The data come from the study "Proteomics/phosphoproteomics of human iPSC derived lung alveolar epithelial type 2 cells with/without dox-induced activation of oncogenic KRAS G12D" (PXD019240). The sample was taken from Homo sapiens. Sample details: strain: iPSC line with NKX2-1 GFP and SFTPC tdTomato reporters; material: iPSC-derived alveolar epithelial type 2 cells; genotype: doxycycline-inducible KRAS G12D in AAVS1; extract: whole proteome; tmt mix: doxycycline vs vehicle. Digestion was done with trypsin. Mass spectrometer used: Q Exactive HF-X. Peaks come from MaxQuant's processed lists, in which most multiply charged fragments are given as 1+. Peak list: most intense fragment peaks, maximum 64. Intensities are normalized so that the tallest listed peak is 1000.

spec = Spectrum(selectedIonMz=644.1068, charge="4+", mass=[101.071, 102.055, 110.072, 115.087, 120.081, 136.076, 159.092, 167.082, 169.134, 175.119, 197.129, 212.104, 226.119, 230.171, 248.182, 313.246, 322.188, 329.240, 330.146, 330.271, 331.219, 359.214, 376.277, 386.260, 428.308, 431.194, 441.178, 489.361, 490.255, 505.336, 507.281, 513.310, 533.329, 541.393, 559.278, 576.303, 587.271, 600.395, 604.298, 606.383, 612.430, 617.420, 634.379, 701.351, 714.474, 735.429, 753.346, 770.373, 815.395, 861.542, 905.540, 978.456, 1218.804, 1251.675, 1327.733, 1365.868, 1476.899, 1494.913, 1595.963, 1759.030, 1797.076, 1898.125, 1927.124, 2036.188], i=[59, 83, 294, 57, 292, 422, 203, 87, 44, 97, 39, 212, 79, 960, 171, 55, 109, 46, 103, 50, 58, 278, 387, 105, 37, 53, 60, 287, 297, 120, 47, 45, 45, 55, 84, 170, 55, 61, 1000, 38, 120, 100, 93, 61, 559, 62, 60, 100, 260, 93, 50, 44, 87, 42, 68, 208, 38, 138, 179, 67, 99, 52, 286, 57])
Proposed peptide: [TMT6plex]-EMNPNYTEFK[TMT6plex]FPQIK[TMT6plex]
Certainty: very high, 99%
Modified residues: a TMT 6/10/11-plex tag on the N-terminus, a TMT 6/10/11-plex tag on K10 and a TMT 6/10/11-plex tag on K15; Molecular formula: C111[13C]12H188N23[15N]3O31S; Cleavages seen: 14 of 14
What each peak is: 101.071 imm(Q), 102.055 imm(E), 120.081 imm(F), 136.076 imm(Y), 212.104 NP internal, 226.119 PQ internal, 230.171 whole tag, 331.219 a1+, 359.214 b1+, 376.277 y1+, 489.361 y2+, 490.255 b2+, 505.336 FK[TMT6plex] internal, 576.303 a3+, 587.271 b3-NH3+, 600.395 y3-NH3+, 604.298 b3+, 617.420 y3+, 634.379 EFK[TMT6plex] internal, 701.351 b4+, 714.474 y4+, 735.429 TEFK[TMT6plex] internal, 815.395 b5+, 861.542 y5+, 978.456 b6+, 1218.804 y6+, 1365.868 y7+, 1476.899 y8-H2O+, 1494.913 y8+, 1595.963 y9+, 1759.030 y10+